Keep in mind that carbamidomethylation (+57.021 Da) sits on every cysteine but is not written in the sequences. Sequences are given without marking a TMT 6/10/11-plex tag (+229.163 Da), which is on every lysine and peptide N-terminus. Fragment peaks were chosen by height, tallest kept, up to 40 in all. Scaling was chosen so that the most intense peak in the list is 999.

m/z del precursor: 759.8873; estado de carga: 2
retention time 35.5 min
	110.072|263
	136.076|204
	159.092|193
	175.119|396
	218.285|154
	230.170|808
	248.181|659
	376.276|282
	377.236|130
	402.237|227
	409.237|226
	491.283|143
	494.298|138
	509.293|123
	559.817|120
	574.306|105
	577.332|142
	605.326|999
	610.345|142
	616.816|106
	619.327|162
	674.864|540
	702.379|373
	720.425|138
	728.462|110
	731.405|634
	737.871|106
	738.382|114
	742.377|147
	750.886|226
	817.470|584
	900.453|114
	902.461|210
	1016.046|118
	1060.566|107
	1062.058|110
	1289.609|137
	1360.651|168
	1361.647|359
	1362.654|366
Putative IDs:
1) SGGTSPWWAAGGR (90%)
Modifications: only the fixed ones; Monoisotopic mass: 1517.7578 Da; Error: +1.5 ppm; Share of listed intensity explained: 20%; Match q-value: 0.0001; Protein's organism: Rattus norvegicus; Precursor neutral mass: 1517.760 Da
Fragment annotation: y1 = 175.119, y8 = 900.453, b5 = 619.327, b7 = 902.461, prec-H2O++ = 750.886, imm W = 159.092, cleaved tag = 230.170

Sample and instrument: Taxon: Rattus norvegicus. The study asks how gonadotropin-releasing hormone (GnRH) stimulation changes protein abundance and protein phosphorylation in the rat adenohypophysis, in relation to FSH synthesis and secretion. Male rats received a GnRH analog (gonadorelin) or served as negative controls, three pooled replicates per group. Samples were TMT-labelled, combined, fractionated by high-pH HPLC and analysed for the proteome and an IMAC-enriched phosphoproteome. The sample: material: adenohypophysis; multiplexed conditions: negative control and GnRH (gonadorelin) treated. Protease for the digest: trypsin. These are HCD spectra acquired on Q Exactive HF.